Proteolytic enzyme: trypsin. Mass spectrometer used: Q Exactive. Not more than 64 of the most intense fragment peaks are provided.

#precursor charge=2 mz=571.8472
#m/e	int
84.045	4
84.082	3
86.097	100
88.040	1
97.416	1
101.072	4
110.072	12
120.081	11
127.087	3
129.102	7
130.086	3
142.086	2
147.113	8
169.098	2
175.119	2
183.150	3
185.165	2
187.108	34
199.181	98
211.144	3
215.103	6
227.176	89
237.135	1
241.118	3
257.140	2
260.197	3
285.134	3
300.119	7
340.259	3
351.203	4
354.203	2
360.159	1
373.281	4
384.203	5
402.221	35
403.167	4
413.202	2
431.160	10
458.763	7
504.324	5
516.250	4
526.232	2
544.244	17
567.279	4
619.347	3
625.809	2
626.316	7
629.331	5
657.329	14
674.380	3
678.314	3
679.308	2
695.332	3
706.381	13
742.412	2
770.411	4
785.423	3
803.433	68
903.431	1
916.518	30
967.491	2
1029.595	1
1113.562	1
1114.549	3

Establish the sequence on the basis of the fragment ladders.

The precursor ion at m/z 571.8472 carries charge 2+, so its neutral mass is 1141.680 Da.

y ladder as read from the C-terminus, with water plus a proton (19.018) as the base:
y1 147.113: +128.095 = K
y2 260.197: +113.084 = L/I
y3 373.281: +113.084 = L/I
y4 504.324: +131.043 = M
y5 619.347: +115.023 = D
y6 706.381: +87.034 = S
y7 803.433: +97.052 = P
y8 916.518: +113.085 = L/I
y9 1029.595: +113.077 = L/I
From the last y ion to the whole peptide (MH+): 113.09 = L/I

b series, reading in from the N-terminus, initial value a proton (1.007):
b2 227.176: +226.169 = perhaps L/I + L/I
b3 340.259: +113.083 = L/I
b 770.411: +430.152 = an unresolved gap
Gap between the last b ion and the whole peptide (MH+, less water): 354.27 = an unresolved gap

Match: LILPSDMLLK, calculated mass 1141.678 Da. Note that the steps do not separate L from I.

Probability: 99%
Fragment matches: 147.11 [y1], 260.20 [y2], 373.28 [y3], 504.32 [y4], 619.35 [y5], 706.38 [y6], 803.43 [y7], 402.22 [y7^2], 916.52 [y8], 458.76 [y8^2], 1029.60 [y9], 227.18 [b2], 340.26 [b3], 770.41 [b7], 129.10 [y1-H2O], 130.09 [y1-NH3], 785.42 [y7-H2O], 199.18 [a2], 742.41 [a7], 183.15 [internal LP-CO], 211.14 [internal LP], 300.12 [internal PSD], 360.16 [internal DML], 413.20 [internal LPSD], 431.16 [internal PSDM], 544.24 [internal PSDML], 657.33 [internal PSDMLL], 84.08 [imm(K-NH3)], 86.10 [imm(L/I)], 88.04 [imm(D)]
Likely co-fragmented peptide: DVFVHFSAIQSEGFK/3 at m/z 570.95, with 215.10 [b2], 351.20 [y3], 567.28 [y5], 695.33 [y6], 903.43 [b8], 1113.56 [y10]